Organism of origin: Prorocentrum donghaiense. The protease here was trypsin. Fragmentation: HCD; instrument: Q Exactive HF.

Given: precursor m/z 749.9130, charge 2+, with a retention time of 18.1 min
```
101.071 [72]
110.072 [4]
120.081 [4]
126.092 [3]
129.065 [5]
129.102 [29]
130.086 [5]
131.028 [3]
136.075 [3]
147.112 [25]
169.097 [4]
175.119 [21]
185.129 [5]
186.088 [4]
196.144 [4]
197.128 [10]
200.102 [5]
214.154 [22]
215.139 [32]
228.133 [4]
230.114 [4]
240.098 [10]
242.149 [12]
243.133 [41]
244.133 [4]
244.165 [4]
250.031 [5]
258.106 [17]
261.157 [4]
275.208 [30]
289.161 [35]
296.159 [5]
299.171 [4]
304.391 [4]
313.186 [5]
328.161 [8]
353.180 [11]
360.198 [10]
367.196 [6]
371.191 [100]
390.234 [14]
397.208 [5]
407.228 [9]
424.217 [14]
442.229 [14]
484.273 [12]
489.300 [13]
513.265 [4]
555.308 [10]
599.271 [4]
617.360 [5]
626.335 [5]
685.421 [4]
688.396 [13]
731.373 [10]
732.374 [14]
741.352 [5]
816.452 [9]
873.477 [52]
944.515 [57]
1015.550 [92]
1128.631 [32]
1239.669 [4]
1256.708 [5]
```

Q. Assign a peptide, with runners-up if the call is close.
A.
  LEQIAAGQAQVDKK - 0.99

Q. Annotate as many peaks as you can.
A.
* 371.191 = b3+
* 1015.550 = y10+
* 101.071 = immonium Q
* 944.515 = y9+
* 873.477 = y8+
* 243.133 = b2+
* 1128.631 = y11+
* 215.139 = a2+
* 275.208 = y2+
* 129.102 = y1-H2O+
* 147.112 = y1+
* 214.154 = internal QI-CO
* 258.106 = internal EQ
* 390.234 = y3+
* 442.229 = internal EQIA
* 688.396 = y6+
* 489.300 = y4+
* 484.273 = b4+
* 242.149 = internal QI
* 353.180 = b3-H2O+
* 240.098 = internal EQ-H2O
* 555.308 = b5+
* 816.452 = y7+
* 328.161 = internal QAQ
* 313.186 = internal QIA
* 200.102 = internal QA
* 185.129 = internal IA
* 617.360 = y5+
* 130.086 = y1-NH3+
* 129.065 = internal AG
* 186.088 = internal GQ
* 1239.669 = y12-NH3+
* 299.171 = internal AQV
* 228.133 = internal QV
* 230.114 = internal EQ-CO

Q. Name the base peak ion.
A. m/z 371.191 is identified as b3+, representing the first 3 residues (LEQ), charge 1+.